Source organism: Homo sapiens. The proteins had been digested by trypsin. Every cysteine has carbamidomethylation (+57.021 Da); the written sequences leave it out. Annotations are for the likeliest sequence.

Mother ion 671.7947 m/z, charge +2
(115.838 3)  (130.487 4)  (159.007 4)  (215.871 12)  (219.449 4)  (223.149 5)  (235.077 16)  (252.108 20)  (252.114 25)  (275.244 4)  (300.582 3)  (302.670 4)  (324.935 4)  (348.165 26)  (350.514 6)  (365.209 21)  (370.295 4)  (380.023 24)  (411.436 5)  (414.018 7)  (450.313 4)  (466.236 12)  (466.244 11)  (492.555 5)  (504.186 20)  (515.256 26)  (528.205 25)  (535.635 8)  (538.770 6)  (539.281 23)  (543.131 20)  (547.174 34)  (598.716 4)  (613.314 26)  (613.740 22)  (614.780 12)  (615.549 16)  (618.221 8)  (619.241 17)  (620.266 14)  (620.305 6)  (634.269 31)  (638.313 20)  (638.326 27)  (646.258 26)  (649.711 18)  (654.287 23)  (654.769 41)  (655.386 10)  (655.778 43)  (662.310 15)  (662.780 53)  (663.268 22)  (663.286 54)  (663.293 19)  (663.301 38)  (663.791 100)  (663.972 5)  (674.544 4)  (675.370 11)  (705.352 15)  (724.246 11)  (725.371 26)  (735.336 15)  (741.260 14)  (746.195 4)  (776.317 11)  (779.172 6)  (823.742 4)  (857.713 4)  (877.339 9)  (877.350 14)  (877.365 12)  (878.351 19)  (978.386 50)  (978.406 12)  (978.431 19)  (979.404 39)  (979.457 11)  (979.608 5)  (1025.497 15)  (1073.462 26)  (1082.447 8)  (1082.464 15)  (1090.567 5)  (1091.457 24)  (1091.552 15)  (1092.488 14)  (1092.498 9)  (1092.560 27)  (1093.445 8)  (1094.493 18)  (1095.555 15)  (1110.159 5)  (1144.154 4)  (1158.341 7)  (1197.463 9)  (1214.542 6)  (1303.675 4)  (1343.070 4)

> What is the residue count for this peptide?
It contains 11 residues.

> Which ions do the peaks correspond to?
252.108 (b2), 348.165 (b3-NH3), 466.244 (b4), 504.186 (y3), 614.780 (y10²⁺), 618.221 (y4), 620.305 (b6-H2O), 638.326 (b6), 662.780 (precursor-H2O²⁺), 663.286 (precursor-NH3²⁺), 725.371 (b7), 877.350 (y7), 978.386 (y8), 1073.462 (y9-H2O), 1082.447 (b9), 1091.457 (y9)

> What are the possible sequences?
  NHLTTASNY[Phospho]NK (0.99)

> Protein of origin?
Putative Polycomb group protein ASXL2 (ASXL2, Q76L83), residues 504 to 514.

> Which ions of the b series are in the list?
b2, b4, b6, b7 and b9.

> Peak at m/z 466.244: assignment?
m/z 466.244 corresponds to b4, i.e. the first 4 residues (NHLT), charge 1+.